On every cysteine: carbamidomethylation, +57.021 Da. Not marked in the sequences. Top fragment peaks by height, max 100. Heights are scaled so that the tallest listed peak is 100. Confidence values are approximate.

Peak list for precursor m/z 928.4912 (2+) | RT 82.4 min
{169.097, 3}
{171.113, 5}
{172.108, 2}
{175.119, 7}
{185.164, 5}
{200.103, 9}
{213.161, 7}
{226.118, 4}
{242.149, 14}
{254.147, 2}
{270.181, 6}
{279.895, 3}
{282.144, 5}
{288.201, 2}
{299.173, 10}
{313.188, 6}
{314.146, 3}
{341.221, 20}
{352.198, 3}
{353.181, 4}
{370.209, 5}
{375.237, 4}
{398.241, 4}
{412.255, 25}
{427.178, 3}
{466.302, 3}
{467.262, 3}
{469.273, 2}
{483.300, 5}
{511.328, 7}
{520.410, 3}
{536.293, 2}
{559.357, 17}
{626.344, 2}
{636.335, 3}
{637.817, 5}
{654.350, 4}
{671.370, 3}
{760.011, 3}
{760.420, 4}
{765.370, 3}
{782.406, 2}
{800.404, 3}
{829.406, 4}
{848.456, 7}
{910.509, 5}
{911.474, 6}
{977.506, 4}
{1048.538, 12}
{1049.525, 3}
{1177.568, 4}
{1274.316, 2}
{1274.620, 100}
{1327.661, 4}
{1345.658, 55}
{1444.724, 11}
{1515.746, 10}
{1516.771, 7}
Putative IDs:
1. VLQAVAPEAESSDAISLR (99%)
Modified residues: none | Monoisotopic mass: 1854.9687 Da | Precursor error: -0.5 ppm | Share of listed intensity explained: 77% | Cleavages seen: 13 of 17 | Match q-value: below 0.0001 | From protein: Transcriptional regulator, LysR-family (Rmet_0138, Q1LS52) | Precursor neutral mass: 1854.968 Da | Order not shown by the fragments: V1-L2, S11-D13, A14-I15
Peak annotations: 175.12 = y(1) +R; 288.20 = y(2) +L; 375.24 = y(3) +S; 559.36 = y(5) +AI; 848.46 = y(8) +SSD; 977.51 = y(9) +E; 1048.54 = y(10) +A; 1177.57 = y(11) +E; 1274.62 = y(12) +P; 637.82 = y(12)^2; 1345.66 = y(13) +A; 1444.72 = y(14) +V; 1515.75 = y(15) +A; 213.16 = b(2) +VL; 341.22 = b(3) +Q; 412.26 = b(4) +A; 511.33 = b(5) +V; 1327.66 = y(13)-H2O; 185.16 = a(2); 169.10 = internal AP; 171.11 = internal AV; 172.11 = internal QA-CO; 200.10 = internal QA; 242.15 = internal LQ; 299.17 = internal QAV; 313.19 = internal LQA; 370.21 = internal QAVA

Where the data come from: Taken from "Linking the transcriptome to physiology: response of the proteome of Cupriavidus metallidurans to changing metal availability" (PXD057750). Sample source (organism): Cupriavidus metallidurans CH34. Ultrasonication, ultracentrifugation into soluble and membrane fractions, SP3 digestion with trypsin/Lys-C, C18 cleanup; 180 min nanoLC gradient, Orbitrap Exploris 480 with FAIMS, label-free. The sample: medium: Tris-buffered mineral salt medium with sodium gluconate. Enzyme: trypsin. Spectra from Orbitrap Exploris 480, fragmentation method HCD.